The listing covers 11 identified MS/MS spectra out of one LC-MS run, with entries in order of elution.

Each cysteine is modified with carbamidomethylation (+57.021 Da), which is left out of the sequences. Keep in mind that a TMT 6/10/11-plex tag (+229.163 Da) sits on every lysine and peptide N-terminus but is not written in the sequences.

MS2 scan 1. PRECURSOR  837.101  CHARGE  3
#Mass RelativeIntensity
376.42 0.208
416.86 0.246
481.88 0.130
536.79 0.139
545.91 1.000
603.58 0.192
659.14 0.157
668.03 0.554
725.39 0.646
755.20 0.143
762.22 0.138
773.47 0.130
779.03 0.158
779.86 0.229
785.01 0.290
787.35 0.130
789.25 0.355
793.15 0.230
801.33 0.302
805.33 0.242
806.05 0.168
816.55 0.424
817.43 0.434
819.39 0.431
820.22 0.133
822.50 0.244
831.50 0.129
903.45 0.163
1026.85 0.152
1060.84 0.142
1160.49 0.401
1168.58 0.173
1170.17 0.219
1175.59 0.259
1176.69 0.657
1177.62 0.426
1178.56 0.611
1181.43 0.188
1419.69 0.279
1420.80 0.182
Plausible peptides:
#1 ARTEEEDDEDEEKVK - 99%
Theoretical neutral mass: 2508.2800 Da; Matched intensity: 37%; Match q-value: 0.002
Ions assigned: 376.42: y1, 416.86: y3^2, 545.91: y5^2, 603.58: y6^2, 668.03: y7^2, 725.39: y8^2, 816.55: b5, 1175.59: b8, 1419.69: b10, 659.14: y7-H2O^2, 831.50: precursor-H2O^3, 1420.80: b10 isotope

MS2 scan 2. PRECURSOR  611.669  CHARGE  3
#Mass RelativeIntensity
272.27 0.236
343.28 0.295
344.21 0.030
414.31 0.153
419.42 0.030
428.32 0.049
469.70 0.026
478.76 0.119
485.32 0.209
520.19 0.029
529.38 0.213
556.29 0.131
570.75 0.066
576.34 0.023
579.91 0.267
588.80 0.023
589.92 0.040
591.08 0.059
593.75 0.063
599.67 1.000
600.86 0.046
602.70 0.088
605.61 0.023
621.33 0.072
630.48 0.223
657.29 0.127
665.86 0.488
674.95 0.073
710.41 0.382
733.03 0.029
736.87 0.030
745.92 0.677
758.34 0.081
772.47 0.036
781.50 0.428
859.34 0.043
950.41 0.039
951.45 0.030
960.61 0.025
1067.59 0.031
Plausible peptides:
#1 AAPTTTTTTTTAAAAPR - 99%
Theoretical neutral mass: 1831.9842 Da; Matched intensity: 70%; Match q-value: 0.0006
Ions assigned: 272.27: y2, 343.28: y3, 414.31: y4, 485.32: y5, 556.29: y6, 657.29: y7, 758.34: y8, 859.34: y9, 960.61: y10, 772.47: b6, 588.80: b10^2, 674.95: b12^2, 710.41: b13^2, 745.92: b14^2, 781.50: b15^2, 478.76: b8-H2O^2, 529.38: b9-H2O^2, 579.91: b10-H2O^2, 630.48: b11-H2O^2, 665.86: b12-H2O^2

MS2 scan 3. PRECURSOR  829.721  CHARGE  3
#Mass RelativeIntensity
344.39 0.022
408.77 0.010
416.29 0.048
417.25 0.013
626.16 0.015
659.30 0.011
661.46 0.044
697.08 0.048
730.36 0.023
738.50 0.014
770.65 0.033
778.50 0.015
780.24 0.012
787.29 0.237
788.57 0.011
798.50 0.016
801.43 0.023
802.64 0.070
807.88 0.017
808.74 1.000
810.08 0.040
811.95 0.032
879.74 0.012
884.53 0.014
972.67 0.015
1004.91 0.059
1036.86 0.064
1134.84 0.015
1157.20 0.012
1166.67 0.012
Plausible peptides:
#1 ADRDESSPYAAM[Oxidation]M[Oxidation]AAQDVAAR - 99%
Theoretical neutral mass: 2486.1369 Da; Matched intensity: 10%; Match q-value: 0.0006
Ions assigned: 730.36: y7, 801.43: y8, 344.39: b4^2, 661.46: b10^2, 697.08: b11^2, 770.65: b12^2

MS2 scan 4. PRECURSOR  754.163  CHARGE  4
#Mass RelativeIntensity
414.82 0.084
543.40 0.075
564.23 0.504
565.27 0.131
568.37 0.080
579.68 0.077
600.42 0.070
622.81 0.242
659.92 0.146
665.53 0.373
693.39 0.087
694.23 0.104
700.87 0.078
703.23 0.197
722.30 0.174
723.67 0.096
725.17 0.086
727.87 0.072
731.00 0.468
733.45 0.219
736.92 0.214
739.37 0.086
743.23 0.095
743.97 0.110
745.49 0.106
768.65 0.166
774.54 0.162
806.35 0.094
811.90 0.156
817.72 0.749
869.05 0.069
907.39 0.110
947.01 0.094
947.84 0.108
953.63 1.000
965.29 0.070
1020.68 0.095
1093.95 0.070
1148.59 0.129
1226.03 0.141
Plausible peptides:
#1 KLQQENFRPHEQLTLEPYER - 99%
Theoretical neutral mass: 3012.6187 Da; Matched intensity: 52%; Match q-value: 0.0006
Ions assigned: 564.23: y4, 693.39: y5, 806.35: y6, 907.39: y7, 1148.59: y9, 965.29: y15^2, 1093.95: y17^2, 414.82: b3^2, 543.40: b5^2, 600.42: b6^2, 869.05: b10^2, 579.68: b10^3, 622.81: b11^3, 665.53: b12^3, 703.23: b13^3, 736.92: b14^3, 774.54: b15^3, 1226.03: b16^2, 817.72: b16^3, 1020.68: y8 or y16-H2O^2, 565.27: y4 isotope

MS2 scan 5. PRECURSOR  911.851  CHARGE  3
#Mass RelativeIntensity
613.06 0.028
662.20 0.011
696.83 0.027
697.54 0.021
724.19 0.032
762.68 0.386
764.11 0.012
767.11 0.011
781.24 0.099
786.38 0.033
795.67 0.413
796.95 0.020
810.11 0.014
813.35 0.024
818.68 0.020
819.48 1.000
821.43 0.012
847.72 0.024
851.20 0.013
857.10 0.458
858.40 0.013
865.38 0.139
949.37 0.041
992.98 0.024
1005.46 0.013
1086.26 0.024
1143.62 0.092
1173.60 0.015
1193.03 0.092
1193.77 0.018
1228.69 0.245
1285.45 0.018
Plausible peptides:
#1 RIEKPAAPAPAPAPASGEDVALF - 90%
Theoretical neutral mass: 2732.5267 Da; Matched intensity: 91%; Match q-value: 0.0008
Ions assigned: 1173.60: y12, 613.06: b7^2, 696.83: b9^2, 781.24: b11^2, 865.38: b13^2, 949.37: b15^2, 992.98: b16^2, 724.19: b18^3, 1143.62: b19^2, 762.68: b19^3, 1193.03: b20^2, 795.67: b20^3, 1228.69: b21^2, 857.10: b22^3, 819.48: b21^3 or y8-H2O

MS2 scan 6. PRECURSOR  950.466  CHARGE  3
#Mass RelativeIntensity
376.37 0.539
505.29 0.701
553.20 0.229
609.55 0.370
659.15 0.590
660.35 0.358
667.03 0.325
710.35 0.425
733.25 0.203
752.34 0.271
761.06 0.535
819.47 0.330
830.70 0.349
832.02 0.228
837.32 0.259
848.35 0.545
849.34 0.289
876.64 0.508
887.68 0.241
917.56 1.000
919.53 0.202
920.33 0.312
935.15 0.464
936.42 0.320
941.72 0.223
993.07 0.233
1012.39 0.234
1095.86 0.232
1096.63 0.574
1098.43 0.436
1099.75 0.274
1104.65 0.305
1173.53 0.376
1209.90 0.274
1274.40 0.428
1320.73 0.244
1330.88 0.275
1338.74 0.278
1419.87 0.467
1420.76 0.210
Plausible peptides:
#1 TGPYVEDLSEVTCASYDDIEK - 90%
Theoretical neutral mass: 2848.3730 Da; Matched intensity: 44%; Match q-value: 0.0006
Ions assigned: 376.37: y1, 505.29: y2, 733.25: y4, 848.35: y5, 1098.43: y7, 1104.65: b8, 553.20: b8^2, 1320.73: b10, 1419.87: b11, 710.35: b11^2, 761.06: b12^2, 920.33: b15^2, 832.02: b13-H2O^2, 752.34: b12-H2O^2 or b12-NH3^2, 876.64: b14^2 or b6, 849.34: y5 isotope, 1420.76: b11 isotope

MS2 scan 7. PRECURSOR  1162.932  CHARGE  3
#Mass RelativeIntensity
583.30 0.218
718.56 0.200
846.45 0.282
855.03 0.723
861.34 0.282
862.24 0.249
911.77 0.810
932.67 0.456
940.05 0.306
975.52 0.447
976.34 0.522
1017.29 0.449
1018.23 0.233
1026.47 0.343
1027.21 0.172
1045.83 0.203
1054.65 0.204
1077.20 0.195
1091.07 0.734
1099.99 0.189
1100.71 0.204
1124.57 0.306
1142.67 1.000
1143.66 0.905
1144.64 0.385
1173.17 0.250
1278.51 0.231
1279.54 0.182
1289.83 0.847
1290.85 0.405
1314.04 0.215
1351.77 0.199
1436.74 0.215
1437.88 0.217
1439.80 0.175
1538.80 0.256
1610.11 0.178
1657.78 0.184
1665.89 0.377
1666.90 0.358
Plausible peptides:
#1 HTDVQGGEAGGITQQIGATFFPIASIQEQTR - 90%
Theoretical neutral mass: 3485.7742 Da; Matched intensity: 65%; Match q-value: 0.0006
Ions assigned: 861.34: y7, 932.67: y8, 1142.67: y10, 1289.83: y11, 1436.74: y12, 1665.89: y15, 583.30: b3, 1124.57: b9, 1351.77: b12, 855.03: b15^2, 911.77: b16^2, 940.05: b17^2, 975.52: b18^2, 1026.47: b19^2, 1099.99: b20^2, 1278.51: b23^2, 1314.04: b24^2, 1173.17: b21^2 or y22-H2O^2, 1143.66: y10 isotope, 1290.85: y11 isotope, 1437.88: y12 isotope, 1666.90: y15 isotope

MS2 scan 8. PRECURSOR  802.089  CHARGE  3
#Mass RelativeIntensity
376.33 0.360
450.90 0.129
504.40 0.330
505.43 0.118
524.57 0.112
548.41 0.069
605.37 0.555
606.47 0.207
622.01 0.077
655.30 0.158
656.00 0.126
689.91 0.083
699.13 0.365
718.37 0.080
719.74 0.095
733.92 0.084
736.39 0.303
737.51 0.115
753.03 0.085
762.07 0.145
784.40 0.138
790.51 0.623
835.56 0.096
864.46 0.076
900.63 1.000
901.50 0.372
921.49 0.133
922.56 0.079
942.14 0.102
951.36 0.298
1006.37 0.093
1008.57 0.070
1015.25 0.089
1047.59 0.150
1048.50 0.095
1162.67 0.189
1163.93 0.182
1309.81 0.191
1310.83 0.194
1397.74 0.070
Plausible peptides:
#1 LLSEEVFDFSSGQMTQK - 99%
Theoretical neutral mass: 2403.2398 Da; Matched intensity: 75%; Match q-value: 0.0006
Ions assigned: 376.33: y1, 504.40: y2, 605.37: y3, 736.39: y4, 864.46: y5, 921.49: y6, 1008.57: y7, 548.41: y8^2, 622.01: y9^2, 753.03: y11^2, 450.90: b6^2, 1047.59: b7, 524.57: b7^2, 1162.67: b8, 1309.81: b9, 655.30: b9^2, 699.13: b10^2, 951.36: b15^2, 1015.25: b16^2, 718.37: y4-H2O, 689.91: b10-H2O^2, 762.07: b12-H2O^2, 942.14: b15-H2O^2, 900.63: b6 or b14^2, 505.43: y2 isotope, 606.47: y3 isotope, 737.51: y4 isotope, 1048.50: b7 isotope, 1310.83: b9 isotope

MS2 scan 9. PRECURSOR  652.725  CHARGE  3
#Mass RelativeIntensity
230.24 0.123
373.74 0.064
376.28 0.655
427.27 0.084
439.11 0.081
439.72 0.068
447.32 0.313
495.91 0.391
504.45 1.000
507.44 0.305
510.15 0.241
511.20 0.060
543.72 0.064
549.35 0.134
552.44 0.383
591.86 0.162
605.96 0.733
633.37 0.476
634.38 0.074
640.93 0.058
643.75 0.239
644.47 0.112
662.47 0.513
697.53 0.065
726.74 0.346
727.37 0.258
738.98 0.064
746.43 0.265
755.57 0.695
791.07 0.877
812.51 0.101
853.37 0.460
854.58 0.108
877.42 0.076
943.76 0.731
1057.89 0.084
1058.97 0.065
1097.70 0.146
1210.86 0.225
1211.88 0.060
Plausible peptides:
#1 IQLLDMPGIIEGAK - 99%
Theoretical neutral mass: 1955.1531 Da; Matched intensity: 71%; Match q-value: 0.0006
Ions assigned: 376.28: y1, 447.32: y2, 504.45: y3, 633.37: y4, 746.43: y5, 373.74: y5^2, 507.44: y8^2, 697.53: b4, 812.51: b5, 943.76: b6, 1097.70: b8, 549.35: b8^2, 1210.86: b9, 605.96: b9^2, 662.47: b10^2, 726.74: b11^2, 755.57: b12^2, 791.07: b13^2, 634.38: y4 isotope, 1211.88: b9 isotope

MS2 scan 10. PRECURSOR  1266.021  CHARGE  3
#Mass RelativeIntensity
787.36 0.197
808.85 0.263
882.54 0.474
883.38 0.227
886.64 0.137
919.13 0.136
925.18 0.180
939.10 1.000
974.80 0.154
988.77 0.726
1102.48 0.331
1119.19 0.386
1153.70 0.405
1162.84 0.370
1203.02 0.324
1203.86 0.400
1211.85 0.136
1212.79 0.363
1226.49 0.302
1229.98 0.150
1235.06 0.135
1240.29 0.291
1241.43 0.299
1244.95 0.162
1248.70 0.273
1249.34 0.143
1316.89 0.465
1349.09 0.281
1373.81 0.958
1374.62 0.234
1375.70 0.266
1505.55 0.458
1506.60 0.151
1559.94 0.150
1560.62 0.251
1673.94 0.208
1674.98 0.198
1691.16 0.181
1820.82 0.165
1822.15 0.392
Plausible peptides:
#1 KLADNCTGLQGFLVFNSVGGGTGSGLGSLLLER - 90%
Theoretical neutral mass: 3795.0395 Da; Matched intensity: 56%; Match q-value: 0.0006
Ions assigned: 787.36: y7, 1203.02: y12, 1316.89: y14, 1373.81: y15, 1673.94: y18, 1820.82: y19, 886.64: b4, 882.54: b12^2, 939.10: b13^2, 988.77: b14^2, 1162.84: b17^2, 1505.55: b26^2, 1153.70: b17-H2O^2, 1119.19: y23^2 or b16^2, 1559.94: y17 or b10, 1374.62: y15 isotope, 1674.98: y18 isotope

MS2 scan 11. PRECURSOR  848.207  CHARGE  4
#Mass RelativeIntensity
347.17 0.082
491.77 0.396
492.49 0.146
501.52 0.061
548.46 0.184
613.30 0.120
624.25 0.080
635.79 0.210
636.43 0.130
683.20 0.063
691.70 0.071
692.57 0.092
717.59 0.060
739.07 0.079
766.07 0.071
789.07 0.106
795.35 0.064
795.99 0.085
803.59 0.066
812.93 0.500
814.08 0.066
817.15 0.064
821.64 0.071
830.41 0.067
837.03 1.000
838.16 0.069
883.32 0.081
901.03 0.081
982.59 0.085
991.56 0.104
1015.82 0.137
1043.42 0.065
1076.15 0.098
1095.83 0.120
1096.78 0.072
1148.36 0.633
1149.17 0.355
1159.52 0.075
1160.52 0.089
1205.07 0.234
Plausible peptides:
#1 AQLAVGNVLPIGNLPEGTIICNVEQNVGDR - 90%
Theoretical neutral mass: 3388.7976 Da; Matched intensity: 35%; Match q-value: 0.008
Ions assigned: 347.17: y3, 901.03: y16^2, 1148.36: y21^2, 1205.07: y22^2, 613.30: b4, 883.32: b7, 982.59: b8, 491.77: b8^2, 1095.83: b9, 548.46: b9^2, 739.07: b13^2, 1096.78: b9 isotope

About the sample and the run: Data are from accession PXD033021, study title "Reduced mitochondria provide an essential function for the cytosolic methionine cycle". The material is from Paratrimastix pyriformis. The sample: material: cells; tmt channels: differential centrifugation subcellular fractions (LOPIT). The sample was digested using trypsin. Setup: Orbitrap Fusion, CID. Fragment m/z values are accurate only to about 0.5.